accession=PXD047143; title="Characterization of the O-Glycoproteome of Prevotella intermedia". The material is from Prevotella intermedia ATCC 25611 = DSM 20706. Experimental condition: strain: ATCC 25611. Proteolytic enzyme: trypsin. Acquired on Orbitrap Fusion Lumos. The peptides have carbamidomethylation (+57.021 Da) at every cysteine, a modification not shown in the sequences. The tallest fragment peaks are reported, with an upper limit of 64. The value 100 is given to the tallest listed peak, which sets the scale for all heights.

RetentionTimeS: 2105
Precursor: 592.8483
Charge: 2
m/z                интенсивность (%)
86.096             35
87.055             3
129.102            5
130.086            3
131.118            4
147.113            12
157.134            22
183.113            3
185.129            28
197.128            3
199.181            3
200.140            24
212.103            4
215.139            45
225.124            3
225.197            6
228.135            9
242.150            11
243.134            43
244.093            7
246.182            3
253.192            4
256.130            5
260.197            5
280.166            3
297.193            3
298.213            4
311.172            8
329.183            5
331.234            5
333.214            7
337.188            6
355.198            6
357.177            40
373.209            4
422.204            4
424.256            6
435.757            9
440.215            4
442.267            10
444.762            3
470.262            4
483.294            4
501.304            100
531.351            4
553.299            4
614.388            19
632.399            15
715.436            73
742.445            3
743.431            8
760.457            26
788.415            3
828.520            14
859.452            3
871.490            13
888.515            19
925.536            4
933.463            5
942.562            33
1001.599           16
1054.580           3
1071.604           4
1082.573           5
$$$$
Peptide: LENITIPASVK
Assignment confidence: 0.99
Modifications: none | Chemical formula: C53H93N13O17 | Theoretical neutral mass: 1183.6812 Da | Intensity explained: 67% | Cleavages seen: 9 of 10 | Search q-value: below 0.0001 | Taxon: Prevotella intermedia | Neutral mass: 1183.682 Da
Explained peaks: 86.10 -> imm(L/I); 87.06 -> imm(N); 129.10 -> y1-H2O; 130.09 -> y1-NH3; 147.11 -> y1; 200.14 -> int NI-CO; 215.14 -> a2; 225.12 -> b2-H2O; 228.14 -> int NI; 242.15 -> y5-H2O++; 243.13 -> b2; 244.09 -> int EN; 246.18 -> y2; 256.13 -> int PAS; 329.18 -> a3; 333.21 -> y3; 355.20 -> int PASV; 357.18 -> b3; 442.27 -> a4; 470.26 -> b4; 483.29 -> y5-H2O; 501.30 -> y5; 553.30 -> b5-H2O; 614.39 -> y6; 715.44 -> y7; 828.52 -> y8; 925.54 -> y9-NH3; 942.56 -> y9; 1054.58 -> y10-NH3; 1071.60 -> y10